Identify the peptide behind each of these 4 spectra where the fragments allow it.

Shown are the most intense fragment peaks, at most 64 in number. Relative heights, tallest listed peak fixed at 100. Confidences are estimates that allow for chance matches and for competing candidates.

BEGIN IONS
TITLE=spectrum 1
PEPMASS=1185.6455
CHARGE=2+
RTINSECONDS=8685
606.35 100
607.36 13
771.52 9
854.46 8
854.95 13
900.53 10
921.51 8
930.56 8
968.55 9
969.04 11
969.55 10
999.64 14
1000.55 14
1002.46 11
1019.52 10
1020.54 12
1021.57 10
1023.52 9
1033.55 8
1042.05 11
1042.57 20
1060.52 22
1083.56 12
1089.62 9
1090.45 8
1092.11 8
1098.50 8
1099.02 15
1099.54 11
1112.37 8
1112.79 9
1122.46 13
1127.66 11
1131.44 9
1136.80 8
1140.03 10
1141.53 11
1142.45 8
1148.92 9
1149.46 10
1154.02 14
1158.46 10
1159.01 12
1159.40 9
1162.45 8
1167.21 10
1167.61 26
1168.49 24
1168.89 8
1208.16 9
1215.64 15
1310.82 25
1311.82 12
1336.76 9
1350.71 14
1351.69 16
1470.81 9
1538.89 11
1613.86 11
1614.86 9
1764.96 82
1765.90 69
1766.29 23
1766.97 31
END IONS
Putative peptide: [+304.2071]-SVDPENNPTLVEVLEGVVR (90%)
Calculated monoisotopic mass: 2369.2763 Da; Error: +0.1 ppm; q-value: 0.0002
Matched peaks: b3 (606.35), b3 13C (607.36), y7 (771.52), y8 (900.53), y9 (999.64), b7-H2O (1042.57), b7 (1060.52), y10 (1112.79), y12 (1310.82), y12 13C (1311.82), b11 (1470.81), y14 (1538.89), y16 (1764.96), y16 13C (1765.90)

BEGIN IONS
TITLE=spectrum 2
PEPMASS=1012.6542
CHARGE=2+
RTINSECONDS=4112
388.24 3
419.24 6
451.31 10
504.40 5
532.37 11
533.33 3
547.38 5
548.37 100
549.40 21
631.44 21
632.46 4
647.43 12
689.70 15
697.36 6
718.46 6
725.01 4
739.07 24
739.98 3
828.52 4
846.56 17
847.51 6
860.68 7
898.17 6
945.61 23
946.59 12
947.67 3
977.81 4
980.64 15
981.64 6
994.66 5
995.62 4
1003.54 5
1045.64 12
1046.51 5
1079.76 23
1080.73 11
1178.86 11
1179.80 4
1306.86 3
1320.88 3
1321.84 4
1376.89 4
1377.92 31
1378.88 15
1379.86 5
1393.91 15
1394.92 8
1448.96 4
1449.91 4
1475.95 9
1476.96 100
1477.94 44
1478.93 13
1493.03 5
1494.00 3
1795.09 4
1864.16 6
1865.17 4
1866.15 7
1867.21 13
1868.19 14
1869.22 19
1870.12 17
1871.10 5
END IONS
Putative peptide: [+304.2071]-GGIVSQVK[+304.2071]VPK[+304.2071] (99%)
Calculated monoisotopic mass: 2023.2975 Da; Error: -1.8 ppm; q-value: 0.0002
Matched peaks: b2 (419.24), y1 (451.31), a3 (504.40), b3 (532.37), b3 13C (533.33), y2 (548.37), y2 13C (549.40), b4 (631.44), b4 13C (632.46), y3 (647.43), b8²⁺ (689.70), b5 (718.46), b9²⁺ (739.07), b6-H2O (828.52), b6 (846.56), b6 13C (847.51), b7 (945.61), b7 13C (946.59), y4 (1079.76), y4 13C (1080.73), y5 (1178.86), y5 13C (1179.80), y6 (1306.86), y7-NH3 (1376.89), b8 (1377.92), b8 13C (1378.88), y7 (1393.91), y7 13C (1394.92), a9 (1448.96), y8-NH3 (1475.95), b9 (1476.96), b9 13C (1477.94), y8 (1493.03), y8 13C (1494.00)

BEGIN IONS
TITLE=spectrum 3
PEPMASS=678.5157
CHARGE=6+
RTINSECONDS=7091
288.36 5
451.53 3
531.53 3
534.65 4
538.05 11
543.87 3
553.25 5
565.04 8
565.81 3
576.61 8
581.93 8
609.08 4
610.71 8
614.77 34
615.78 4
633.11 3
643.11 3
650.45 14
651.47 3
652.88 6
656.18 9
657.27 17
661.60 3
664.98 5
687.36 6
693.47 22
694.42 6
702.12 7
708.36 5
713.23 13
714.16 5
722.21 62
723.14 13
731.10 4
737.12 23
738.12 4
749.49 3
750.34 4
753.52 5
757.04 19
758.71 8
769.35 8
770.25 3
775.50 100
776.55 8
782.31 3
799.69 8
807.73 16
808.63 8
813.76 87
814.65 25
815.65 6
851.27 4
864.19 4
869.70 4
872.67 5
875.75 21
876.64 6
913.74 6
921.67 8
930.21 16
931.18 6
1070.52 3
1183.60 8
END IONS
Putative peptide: [+304.2071]-YPIEHGIITNWDDMEK[+304.2071]IWHHTFYNELR (99%)
Calculated monoisotopic mass: 4065.0493 Da; Error: +0.3 ppm; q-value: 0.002
Matched peaks: y2 (288.36), b8²⁺ (614.77), a3 (650.45), b10²⁺ (722.21), y14³⁺ (737.12), y11²⁺ (758.71), y15³⁺ (775.50), y16³⁺ (813.76), y17³⁺ (875.75), b13²⁺ (930.21)

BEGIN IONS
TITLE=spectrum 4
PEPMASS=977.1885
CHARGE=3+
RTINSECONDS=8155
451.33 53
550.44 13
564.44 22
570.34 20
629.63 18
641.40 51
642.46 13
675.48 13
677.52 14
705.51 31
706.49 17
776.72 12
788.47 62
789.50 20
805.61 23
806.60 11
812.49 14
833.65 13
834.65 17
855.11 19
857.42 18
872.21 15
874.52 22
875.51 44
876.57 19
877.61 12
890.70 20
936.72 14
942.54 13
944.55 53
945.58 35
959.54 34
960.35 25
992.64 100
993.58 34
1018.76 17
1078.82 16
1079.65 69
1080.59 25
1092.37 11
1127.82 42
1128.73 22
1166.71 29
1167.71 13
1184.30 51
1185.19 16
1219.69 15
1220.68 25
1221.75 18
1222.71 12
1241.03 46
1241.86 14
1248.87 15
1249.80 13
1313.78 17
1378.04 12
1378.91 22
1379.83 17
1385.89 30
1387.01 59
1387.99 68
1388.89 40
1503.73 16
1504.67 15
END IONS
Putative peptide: [+304.2071]-ELQAQIAELQEDFESEK[+304.2071]ASR (45%)
Matched peaks: y8²⁺ (629.63), b3 (675.48), b5-NH3 (857.42), y12²⁺ (872.21), b5 (874.52), y13²⁺ (936.72), b15²⁺ (1018.76), y17²⁺ (1127.82), y19²⁺ (1248.87)

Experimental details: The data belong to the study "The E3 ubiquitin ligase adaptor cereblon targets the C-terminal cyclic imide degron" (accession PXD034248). Organism: Homo sapiens. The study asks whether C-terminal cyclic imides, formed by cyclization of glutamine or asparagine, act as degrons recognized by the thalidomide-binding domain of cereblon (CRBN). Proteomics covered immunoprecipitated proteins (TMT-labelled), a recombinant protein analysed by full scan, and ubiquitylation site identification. Proteolytic enzyme: trypsin. The technique used to fragment the peptides was CID. Expect fragment mass errors of up to 0.5 m/z.